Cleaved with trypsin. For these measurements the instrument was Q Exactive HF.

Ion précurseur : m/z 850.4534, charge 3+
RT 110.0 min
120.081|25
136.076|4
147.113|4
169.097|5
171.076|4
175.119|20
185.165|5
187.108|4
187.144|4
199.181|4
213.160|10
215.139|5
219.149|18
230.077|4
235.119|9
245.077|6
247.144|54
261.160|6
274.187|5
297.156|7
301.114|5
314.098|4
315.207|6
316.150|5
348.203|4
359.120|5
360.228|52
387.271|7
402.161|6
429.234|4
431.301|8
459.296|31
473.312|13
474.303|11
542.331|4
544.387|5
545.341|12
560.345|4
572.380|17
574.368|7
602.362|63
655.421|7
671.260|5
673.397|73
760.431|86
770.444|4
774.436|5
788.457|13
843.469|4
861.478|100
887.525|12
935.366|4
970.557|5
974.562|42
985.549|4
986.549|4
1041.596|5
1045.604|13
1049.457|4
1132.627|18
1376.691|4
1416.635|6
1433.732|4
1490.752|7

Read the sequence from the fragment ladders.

For precursor m/z 850.4534 and charge 3+: neutral mass 2548.338 Da.

y fragments, read from the C-terminus, starting with one water and one proton (19.018):
y1 175.119: +156.101 = R
y2 274.187: +99.068 = V
y3 387.271: +113.084 = L/I
y4 474.303: +87.032 = S
y5 545.341: +71.038 = A
y6 602.362: +57.021 = G
y7 673.397: +71.035 = A
y8 760.431: +87.034 = S
y9 861.478: +101.047 = T
y10 974.562: +113.084 = L/I
y11 1045.604: +71.042 = A
y12 1132.627: +87.023 = S
y14 1376.691: +244.064 = a gap, perhaps D + E
y15 1433.732: +57.041 = G
y16 1490.752: +57.020 = G
From the final y ion to the full peptide (MH+): 1058.59 = a stretch of undetermined residues

b-ion series, N-terminus onward, starting at 1.007 (a proton):
b2 247.144: +246.137 = a gap, perhaps F + V
b3 360.228: +113.084 = L/I
b4 459.296: +99.068 = V
b5 572.380: +113.084 = L/I
b7 788.457: +216.077 = a gap, perhaps D + T, or E + S
b8 887.525: +99.068 = V

Given the precursor mass, the b ion at 887.525 and the y ion at 1490.752 break bonds that are 172.08 apart: a gap, perhaps A + T

From these steps alone: [246.137 Da]LVL[216.077 Da]V[172.08 Da]GG[244.064 Da]SALTSAGASLVR. L stands for leucine or isoleucine, which have the same mass.

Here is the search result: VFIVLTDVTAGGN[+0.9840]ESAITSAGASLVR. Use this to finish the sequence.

- VF: calculated 246.137, observed 246.137
- TD: calculated 216.075, observed 216.077
- TA: calculated 172.085, observed 172.08
- N[+0.9840]E: calculated 244.070, observed 244.064
Its calculated mass is 2548.338 Da, and the precursor gives 2548.338.

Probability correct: 95%
Identified fragments: 861.478 [y9], 760.431 [y8], 673.397 [y7], 602.362 [y6], 247.144 [b2], 360.228 [b3], 974.562 [y10], 459.296 [b4], 120.081 [immonium F], 175.119 [y1], 1132.627 [y12], 219.149 [a2], 572.380 [b5], 1045.604 [y11], 788.457 [b7], 473.312 [FIVL internal], 545.341 [y5], 887.525 [b8], 474.303 [y4], 213.160 [IV internal], 431.301 [a4], 1490.752 [y16], 387.271 [y3], 655.421 [b6-H2O], 245.077 [N[+0.9840]E internal], 261.160 [FI internal], 274.187 [y2], 185.165 [IV-CO internal], 1041.596 [b10-H2O], 544.387 [a5], 301.114 [AGGN[+0.9840] internal], 316.150 [TDV internal], 970.557 [b9-H2O], 215.139 [LT internal], 359.120 [GGN[+0.9840]E internal], 1433.732 [y15], 843.469 [y9-H2O], 429.234 [VLTD internal], 770.444 [b7-H2O], 230.077 [GGN[+0.9840] internal], 1376.691 [y14], 187.144 [LT-CO internal]